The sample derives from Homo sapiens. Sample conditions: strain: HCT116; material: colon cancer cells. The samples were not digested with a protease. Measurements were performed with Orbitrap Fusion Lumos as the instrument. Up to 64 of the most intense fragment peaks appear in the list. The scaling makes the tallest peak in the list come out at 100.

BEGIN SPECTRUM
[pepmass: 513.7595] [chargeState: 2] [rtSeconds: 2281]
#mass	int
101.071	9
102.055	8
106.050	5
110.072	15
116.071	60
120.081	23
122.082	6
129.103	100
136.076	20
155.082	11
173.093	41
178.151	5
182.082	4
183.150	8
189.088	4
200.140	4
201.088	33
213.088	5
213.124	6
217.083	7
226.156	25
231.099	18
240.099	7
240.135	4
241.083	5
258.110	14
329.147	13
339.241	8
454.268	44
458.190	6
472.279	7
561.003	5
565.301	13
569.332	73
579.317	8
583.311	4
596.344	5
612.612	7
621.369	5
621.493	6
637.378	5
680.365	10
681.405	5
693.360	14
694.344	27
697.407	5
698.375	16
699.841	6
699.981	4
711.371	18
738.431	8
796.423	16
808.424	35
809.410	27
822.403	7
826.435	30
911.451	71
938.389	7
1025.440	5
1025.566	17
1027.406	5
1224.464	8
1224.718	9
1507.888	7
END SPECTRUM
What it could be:
1. AEQEPKIDP (prob. 0.99)
Modifications: none
Chemical formula: C44H71N11O17
Precursor error: +1.5 ppm
Backbone bonds with an ion: 6 of 8
Source protein: Mediator of RNA polymerase II transcription subunit 13 (MED13, Q9UHV7)
Protein's organism: Homo sapiens
Measured neutral mass: 1025.504 Da
Order not shown by the fragments: A1-E2, K6-I7
What each peak is: 101.071 imm(Q), 102.055 imm(E), 116.071 y1, 173.093 a2, 201.088 b2, 213.088 y2-18, 226.156 internal-PK, 231.099 y2, 240.099 internal-EQ-18, 258.110 internal-EQ, 329.147 b3, 339.241 internal-PKI, 454.268 y4-18, 458.190 b4, 472.279 y4, 569.332 y5, 680.365 y6-18, 698.375 y6, 796.423 b7, 808.424 y7-18, 809.410 y7-17, 826.435 y7, 911.451 b8